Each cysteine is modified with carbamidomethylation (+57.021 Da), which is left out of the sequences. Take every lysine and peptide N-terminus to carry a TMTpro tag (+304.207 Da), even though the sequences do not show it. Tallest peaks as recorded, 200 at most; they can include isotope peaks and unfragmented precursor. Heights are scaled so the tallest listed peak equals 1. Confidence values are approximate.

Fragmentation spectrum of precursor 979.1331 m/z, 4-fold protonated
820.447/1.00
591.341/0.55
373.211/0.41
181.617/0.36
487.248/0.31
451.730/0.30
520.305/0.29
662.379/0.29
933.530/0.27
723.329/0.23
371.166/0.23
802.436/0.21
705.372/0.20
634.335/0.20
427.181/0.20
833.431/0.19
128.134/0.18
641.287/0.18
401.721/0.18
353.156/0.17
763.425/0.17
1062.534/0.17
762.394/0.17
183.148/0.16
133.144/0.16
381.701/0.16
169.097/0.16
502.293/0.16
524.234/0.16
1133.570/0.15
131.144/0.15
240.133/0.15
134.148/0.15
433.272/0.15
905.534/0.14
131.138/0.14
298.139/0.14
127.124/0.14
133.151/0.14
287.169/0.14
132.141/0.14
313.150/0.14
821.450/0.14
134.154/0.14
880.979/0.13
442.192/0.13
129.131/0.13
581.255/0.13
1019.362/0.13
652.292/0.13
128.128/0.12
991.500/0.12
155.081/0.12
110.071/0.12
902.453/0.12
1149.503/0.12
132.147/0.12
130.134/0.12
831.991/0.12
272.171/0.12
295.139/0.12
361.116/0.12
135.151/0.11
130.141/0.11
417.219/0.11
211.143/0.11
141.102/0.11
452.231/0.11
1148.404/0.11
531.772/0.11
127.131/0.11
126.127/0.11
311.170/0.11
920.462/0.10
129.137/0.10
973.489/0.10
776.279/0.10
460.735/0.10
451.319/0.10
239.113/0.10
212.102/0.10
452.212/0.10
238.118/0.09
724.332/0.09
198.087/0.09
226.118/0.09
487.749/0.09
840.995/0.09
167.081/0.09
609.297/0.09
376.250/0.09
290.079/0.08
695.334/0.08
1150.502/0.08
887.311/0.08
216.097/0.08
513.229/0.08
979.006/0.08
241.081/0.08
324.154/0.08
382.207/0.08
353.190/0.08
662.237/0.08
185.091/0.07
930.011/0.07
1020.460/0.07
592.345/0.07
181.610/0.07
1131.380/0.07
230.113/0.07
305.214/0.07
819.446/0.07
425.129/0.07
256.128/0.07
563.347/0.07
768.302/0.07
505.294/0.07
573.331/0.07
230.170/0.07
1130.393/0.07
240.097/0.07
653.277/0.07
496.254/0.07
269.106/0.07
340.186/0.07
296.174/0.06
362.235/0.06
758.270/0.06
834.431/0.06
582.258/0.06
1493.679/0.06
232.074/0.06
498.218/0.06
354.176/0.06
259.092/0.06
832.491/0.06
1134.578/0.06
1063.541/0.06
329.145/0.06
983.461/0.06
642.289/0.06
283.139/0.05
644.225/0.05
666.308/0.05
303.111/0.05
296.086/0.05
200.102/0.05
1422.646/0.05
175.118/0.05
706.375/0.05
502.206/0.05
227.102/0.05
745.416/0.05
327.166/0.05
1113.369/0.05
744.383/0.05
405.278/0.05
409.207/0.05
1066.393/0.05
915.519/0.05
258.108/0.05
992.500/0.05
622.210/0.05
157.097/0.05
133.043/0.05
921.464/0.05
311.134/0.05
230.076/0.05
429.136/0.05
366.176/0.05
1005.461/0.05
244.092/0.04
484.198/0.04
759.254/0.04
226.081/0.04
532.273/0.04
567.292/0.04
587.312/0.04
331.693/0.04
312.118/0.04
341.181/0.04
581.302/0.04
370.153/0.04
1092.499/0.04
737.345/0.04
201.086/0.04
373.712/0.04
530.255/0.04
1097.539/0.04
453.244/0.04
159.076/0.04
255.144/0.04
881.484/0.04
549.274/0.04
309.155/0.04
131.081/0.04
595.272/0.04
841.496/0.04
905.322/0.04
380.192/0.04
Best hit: GASAATGIPLES[Phospho]DEDS[Phospho]NDNDNDIENENCMHTN
Conf.: strong
Close rivals: none
Modifications: phosphorylation on S12 and phosphorylation on S16
Molecular formula: C141[13C]7H232N42[15N]2O72P2S2
Theoretical neutral mass: 3912.4937 Da
Precursor error: +2.4 ppm
Matched intensity: 39%
Bond coverage: 15 of 31
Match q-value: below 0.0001
Order not fixed by the main ion series: P9-I23, H30-N32
Matched peaks:
- 371.17: y3
- 502.21: y4
- 662.24: y5
- 776.28: y6
- 905.32: y7
- 1019.36: y8
- 1148.40: y9
- 362.24: b1
- 433.27: b2
- 520.31: b3
- 591.34: b4
- 662.38: b5
- 763.43: b6
- 820.45: b7
- 933.53: b8
- 216.10: y2-H2O
- 353.16: y3-H2O
- 484.20: y4-H2O
- 644.23: y5-H2O
- 758.27: y6-H2O
- 759.25: y6-NH3
- 887.31: y7-H2O
- 1130.39: y9-H2O
- 1131.38: y9-NH3
- 502.29: b3-H2O
- 573.33: b4-H2O
- 745.42: b6-H2O
- 802.44: b7-H2O
- 915.52: b8-H2O
- 405.28: a2
- 563.35: a4
- 905.53: a8
- 212.10: int ASA-H2O
- 230.11: int ASA
- 340.19: int PLE
- 370.15: int MHT
- 429.14: int CMH
- 622.21: int PLES[Phospho]D
- 110.07: H immonium
- 133.04: C(cam) immonium
- 305.21: cleaved tag
- 126.13: reporter ion
- 127.12: reporter ion
- 127.13: reporter ion
- 128.13: reporter ion
- 128.13: reporter ion
- 129.13: reporter ion
- 129.14: reporter ion
- 130.13: reporter ion
- 130.14: reporter ion
- 131.14: reporter ion
- 131.14: reporter ion
- 132.14: reporter ion
- 132.15: reporter ion
- 133.14: reporter ion
- 133.15: reporter ion
- 134.15: reporter ion
- 134.15: reporter ion
- 135.15: reporter ion
- 592.35: b4 13C
- 821.45: b7 13C

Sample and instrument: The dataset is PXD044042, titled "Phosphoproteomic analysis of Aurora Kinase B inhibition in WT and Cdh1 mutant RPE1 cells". The sample comes from Homo sapiens. The study asks how inhibition of Aurora kinase B with barasertib changes protein phosphorylation in wild-type and Cdh1 mutant RPE1 cells. Conditions were multiplexed with TMT16 labelling, and phosphopeptides were enriched and analysed; both runs hold the pooled labelled mix. Sample conditions: strain: RPE1; material: cells; tmt mix: wild type and Cdh1 mutant, barasertib and untreated. The digestion used trypsin. Instrument: Orbitrap Eclipse; fragmentation: HCD.